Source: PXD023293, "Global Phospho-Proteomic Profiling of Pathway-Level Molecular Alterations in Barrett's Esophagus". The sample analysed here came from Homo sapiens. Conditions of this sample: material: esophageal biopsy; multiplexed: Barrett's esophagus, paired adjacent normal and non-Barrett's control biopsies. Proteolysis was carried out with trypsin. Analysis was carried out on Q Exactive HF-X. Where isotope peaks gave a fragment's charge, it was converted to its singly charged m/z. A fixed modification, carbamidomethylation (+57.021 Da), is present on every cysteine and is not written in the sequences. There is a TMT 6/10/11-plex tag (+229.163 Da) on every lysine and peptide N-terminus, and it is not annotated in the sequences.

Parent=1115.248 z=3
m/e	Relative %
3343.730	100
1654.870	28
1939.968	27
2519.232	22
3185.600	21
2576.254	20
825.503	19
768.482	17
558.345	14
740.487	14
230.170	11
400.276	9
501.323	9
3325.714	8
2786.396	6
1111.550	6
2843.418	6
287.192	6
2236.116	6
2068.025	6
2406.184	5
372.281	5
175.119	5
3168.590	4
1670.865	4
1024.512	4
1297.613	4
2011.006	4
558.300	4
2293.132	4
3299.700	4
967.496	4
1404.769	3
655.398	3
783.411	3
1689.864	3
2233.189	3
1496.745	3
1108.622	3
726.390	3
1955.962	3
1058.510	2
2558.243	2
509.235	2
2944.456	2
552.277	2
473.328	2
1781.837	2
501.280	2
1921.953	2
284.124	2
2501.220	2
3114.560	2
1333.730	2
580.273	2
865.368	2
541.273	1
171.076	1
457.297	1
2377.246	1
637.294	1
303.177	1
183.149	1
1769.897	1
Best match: GLTGPIGP[Oxidation]P[Oxidation]GPAGAP[Oxidation]GDKGESGPSGPAGPTGAR
Probability correct: 0.75
Precursor neutral mass: 3342.722 Da
Ion assignments: int GP[Oxidation] 171.076, y_1 175.119, intact tag 230.170, int GP[Oxidation]P[Oxidation] 284.124, b_1 287.192, y_3 303.177, a_2 372.281, b_2 400.276, a_3 473.328, y_5 501.280, b_3 501.323, int P[Oxidation]P[Oxidation]GPAG 509.235, y_6-17 541.273, y_6 558.300, b_4 558.345, b_5 655.398, y_8 726.390, a_6 740.487, b_6 768.482, y_9 783.411, b_7 825.503, y_11 967.496, y_12 1024.512, b_10 1108.622, y_13 1111.550, y_15 1297.613, b_13 1333.730, b_14 1404.769, y_16 1654.870, b_17 1689.864, y_17 1769.897, y_19-18 1921.953, y_19 1939.968, y_20 2011.006, y_21 2068.025, b_20 2233.189, y_23 2236.116, y_24 2293.132, b_22 2377.246, y_25 2406.184, y_26-18 2501.220, y_26 2519.232, y_27-18 2558.243, y_27 2576.254, y_31 2944.456, parent 3343.730